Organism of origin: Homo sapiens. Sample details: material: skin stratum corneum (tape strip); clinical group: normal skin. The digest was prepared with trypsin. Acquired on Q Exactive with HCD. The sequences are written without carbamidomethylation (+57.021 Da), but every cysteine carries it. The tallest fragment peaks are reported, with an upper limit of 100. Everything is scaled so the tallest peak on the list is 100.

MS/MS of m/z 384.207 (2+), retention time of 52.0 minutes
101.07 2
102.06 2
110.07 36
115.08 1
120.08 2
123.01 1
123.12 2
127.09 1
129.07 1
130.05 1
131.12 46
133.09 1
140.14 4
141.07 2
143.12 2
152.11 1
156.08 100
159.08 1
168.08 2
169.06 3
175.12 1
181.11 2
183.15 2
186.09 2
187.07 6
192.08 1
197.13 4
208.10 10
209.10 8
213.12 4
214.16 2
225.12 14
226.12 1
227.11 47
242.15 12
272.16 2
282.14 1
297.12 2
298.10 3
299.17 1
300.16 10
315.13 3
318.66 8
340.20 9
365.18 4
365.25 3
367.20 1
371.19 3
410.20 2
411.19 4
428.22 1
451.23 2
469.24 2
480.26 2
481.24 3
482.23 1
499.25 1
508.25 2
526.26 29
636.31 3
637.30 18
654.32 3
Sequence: LQGEIAH (firm, 99%)
Mods: none
Molecular formula: C33H54N10O11
Backbone bonds with an ion: 6 of 6
From protein: Keratin, type II cytoskeletal 2 epidermal (KRT2, P35908)
Termini: one end was not made by the enzyme
Residues whose order the peaks leave open: none
Assigned peaks:
m/z 101.07: imm. Q
m/z 102.06: imm. E
m/z 110.07: imm. H
m/z 156.08: y1
m/z 159.08: int GE-CO
m/z 169.06: int GE-H2O
m/z 186.09: int QG
m/z 187.07: int GE
m/z 209.10: y2-H2O
m/z 214.16: a2
m/z 225.12: b2-NH3
m/z 227.11: y2
m/z 242.15: b2
m/z 282.14: b3-NH3
m/z 297.12: int QGE-H2O
m/z 299.17: b3
m/z 300.16: int GEI
m/z 315.13: int QGE
m/z 318.66: y6-H2O(2+)
m/z 340.20: y3
m/z 371.19: int GEIA
m/z 410.20: b4-H2O
m/z 411.19: b4-NH3
m/z 428.22: b4
m/z 451.23: y4-H2O
m/z 469.24: y4
m/z 508.25: y5-H2O
m/z 526.26: y5
m/z 636.31: y6-H2O
m/z 637.30: y6-NH3
m/z 654.32: y6